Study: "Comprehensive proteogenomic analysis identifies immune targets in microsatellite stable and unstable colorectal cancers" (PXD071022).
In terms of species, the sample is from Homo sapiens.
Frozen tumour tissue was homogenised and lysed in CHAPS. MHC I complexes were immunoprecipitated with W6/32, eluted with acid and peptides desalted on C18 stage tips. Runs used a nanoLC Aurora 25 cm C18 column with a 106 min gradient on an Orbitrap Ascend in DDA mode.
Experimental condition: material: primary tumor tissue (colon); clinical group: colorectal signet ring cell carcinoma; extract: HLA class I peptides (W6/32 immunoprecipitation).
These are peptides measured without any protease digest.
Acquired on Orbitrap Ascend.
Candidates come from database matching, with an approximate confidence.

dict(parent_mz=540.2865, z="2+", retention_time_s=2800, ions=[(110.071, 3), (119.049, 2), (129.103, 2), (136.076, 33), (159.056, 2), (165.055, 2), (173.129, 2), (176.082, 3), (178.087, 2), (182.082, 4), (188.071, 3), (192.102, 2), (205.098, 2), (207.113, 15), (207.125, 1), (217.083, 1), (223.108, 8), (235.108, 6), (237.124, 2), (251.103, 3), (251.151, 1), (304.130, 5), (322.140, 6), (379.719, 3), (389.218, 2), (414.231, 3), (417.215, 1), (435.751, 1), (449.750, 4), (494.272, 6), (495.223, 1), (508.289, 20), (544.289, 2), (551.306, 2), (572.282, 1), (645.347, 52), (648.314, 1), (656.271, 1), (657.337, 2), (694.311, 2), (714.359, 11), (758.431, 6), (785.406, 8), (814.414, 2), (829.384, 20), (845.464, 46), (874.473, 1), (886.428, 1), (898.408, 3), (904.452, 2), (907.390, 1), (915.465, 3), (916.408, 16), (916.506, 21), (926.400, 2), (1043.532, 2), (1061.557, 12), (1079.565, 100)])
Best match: YASLHGRIY (almost certain)
Modifications: none; Molecular formula: C50H74N14O13; Calculated monoisotopic mass: 1078.5560 Da; Error: +2.3 ppm; Matched intensity: 72%; Bond coverage: 7 of 8; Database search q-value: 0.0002; Protein's organism: Homo sapiens; Residues the ladder does not order: G6-R7
Annotated peaks:
182.082 → y1 +Y
508.289 → y4 +GRI
645.347 → y5 +H
758.431 → y6 +L
379.719 → y6^2
845.464 → y7 +S
916.506 → y8 +A
235.108 → b2 +YA
322.140 → b3 +S
572.282 → b5 +LH
785.406 → b7 +GR
449.750 → b8^2 +I
414.231 → y7-H2O^2
304.130 → b3-H2O
417.215 → b4-H2O
207.113 → a2
544.289 → a5
1079.565 → p
251.151 → int LH
110.071 → immonium H
136.076 → immonium Y
Apparently also in the isolation window: YSDGYGRVY (2+), giving b2 251.103, y4 494.272, y5 657.337, y6 714.359, y7 829.384, b8 898.408